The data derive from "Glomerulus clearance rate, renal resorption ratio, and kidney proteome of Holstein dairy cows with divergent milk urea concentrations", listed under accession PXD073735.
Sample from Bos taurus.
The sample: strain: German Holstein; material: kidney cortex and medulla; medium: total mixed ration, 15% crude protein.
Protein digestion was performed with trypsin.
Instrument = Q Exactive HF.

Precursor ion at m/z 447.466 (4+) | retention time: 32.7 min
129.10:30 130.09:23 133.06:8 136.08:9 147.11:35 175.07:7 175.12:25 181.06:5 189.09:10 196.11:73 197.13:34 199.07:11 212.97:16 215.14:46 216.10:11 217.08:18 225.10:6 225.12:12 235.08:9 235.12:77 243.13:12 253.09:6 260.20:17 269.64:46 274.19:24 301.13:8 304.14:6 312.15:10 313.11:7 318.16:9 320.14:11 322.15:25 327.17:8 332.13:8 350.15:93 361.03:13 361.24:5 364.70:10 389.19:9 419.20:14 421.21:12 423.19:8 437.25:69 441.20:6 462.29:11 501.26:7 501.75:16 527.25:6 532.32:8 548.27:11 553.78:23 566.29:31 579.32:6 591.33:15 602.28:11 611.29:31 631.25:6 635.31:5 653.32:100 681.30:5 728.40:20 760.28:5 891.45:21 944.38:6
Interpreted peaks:
235.12	b2
147.11	y1
611.29	y10²⁺
129.10	y1-H2O
322.15	b3
553.78	y9²⁺
130.09	y1-NH3
891.45	y7
728.40	y6
260.20	y2
501.75	y8-NH3²⁺
591.33	y5
419.20	b4
602.28	y10-H2O²⁺
462.29	y4
364.70	y6²⁺
136.08	imm(Y)
501.26	y8-H2O²⁺
304.14	b3-H2O
681.30	b6
361.24	y3
First choice: PHSPFDSQYHETTLK
Confidence: 0.99
Mods: none
Molecular formula: C80H115N21O26
Monoisotopic mass: 1785.8322 Da
Share of listed intensity explained: 33%
Cleavages seen: 12 of 14
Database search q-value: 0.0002
Observed mass: 1785.835 Da
Residues the ladder does not order: P1-H2, S7-Q8